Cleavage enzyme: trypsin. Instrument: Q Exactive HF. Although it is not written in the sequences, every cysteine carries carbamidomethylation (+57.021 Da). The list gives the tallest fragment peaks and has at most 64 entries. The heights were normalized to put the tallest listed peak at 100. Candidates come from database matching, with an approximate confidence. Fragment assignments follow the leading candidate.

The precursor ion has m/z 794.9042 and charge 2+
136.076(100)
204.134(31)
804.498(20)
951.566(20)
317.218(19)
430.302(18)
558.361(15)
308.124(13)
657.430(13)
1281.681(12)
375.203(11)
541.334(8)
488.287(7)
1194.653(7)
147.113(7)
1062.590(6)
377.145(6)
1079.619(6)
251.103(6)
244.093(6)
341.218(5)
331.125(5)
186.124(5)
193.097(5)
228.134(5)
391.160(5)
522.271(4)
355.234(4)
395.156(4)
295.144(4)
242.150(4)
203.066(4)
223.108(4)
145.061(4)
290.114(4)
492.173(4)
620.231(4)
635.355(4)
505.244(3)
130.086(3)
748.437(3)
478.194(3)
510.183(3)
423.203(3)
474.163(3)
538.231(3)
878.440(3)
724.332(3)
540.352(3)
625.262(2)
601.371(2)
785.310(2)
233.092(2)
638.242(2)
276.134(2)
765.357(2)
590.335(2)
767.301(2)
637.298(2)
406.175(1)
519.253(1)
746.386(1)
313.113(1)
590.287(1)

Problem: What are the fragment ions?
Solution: 147.11 y1 | 204.13 y2 | 317.22 y3 | 430.30 y4 | 558.36 y5 | 657.43 y6 | 804.50 y7 | 951.57 y8 | 1079.62 y9 | 1194.65 y10 | 1281.68 y11 | 145.06 b2 | 308.12 b3 | 395.16 b4 | 510.18 b5 | 638.24 b6 | 785.31 b7 | 130.09 y1-NH3 | 186.12 y2-H2O | 541.33 y5-NH3 | 1062.59 y9-NH3 | 290.11 b3-H2O | 377.15 b4-H2O | 492.17 b5-H2O | 620.23 b6-H2O | 767.30 b7-H2O | 203.07 internal-SD | 223.11 internal-YS-CO | 228.13 internal-VQ | 233.09 internal-YS-H2O | 242.15 internal-QL | 244.09 internal-DQ | 251.10 internal-YS | 276.13 internal-QF | 295.14 internal-FF | 313.11 internal-SDQ-H2O | 331.13 internal-SDQ | 341.22 internal-VQL | 355.23 internal-QLL | 375.20 internal-FVQ | 391.16 internal-DQF | 423.20 internal-QFF | 478.19 internal-SDQF | 488.29 internal-FVQL | 522.27 internal-QFFV | 538.23 internal-DQFF | 136.08 Y immonium

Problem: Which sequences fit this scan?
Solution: SGYSDQFFVQLLGK (99%)

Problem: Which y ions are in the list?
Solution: y1, y2, y3, y4, y5, y6, y7, y8, y9, y10 and y11.

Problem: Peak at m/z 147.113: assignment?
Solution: Ion: y1. m/z: 147.113. Corresponds to the last residue (K), charge 1+.

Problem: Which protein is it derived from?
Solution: Basic secretory protease (KK1_008041, A0A151U7P2), residues 194 to 207 (not unique: other genes encoding it, 1).

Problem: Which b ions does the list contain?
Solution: b2, b3, b4, b5, b6 and b7.